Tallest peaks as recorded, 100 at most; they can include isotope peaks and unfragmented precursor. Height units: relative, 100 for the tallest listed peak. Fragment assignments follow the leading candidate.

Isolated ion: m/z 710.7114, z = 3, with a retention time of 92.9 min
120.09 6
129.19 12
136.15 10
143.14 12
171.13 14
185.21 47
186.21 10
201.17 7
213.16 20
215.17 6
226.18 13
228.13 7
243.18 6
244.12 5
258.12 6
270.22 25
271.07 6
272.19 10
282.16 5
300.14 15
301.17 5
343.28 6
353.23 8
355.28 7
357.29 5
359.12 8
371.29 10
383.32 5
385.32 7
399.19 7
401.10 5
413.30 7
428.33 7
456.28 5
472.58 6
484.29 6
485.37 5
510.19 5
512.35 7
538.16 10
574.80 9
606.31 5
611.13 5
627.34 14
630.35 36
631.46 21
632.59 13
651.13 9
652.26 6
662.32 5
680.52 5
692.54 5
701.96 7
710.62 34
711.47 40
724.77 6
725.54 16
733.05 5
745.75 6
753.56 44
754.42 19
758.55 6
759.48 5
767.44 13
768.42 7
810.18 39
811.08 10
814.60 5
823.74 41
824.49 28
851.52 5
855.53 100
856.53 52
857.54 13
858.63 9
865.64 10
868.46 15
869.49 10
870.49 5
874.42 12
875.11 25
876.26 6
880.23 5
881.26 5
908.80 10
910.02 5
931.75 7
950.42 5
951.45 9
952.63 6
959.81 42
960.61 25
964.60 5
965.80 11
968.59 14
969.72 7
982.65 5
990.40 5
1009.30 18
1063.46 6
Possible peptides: no confident match

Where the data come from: Proteolytic enzyme: trypsin. Mass spectrometer Orbitrap Fusion, fragmentation HCD. Expect fragment mass errors of up to 0.5 m/z.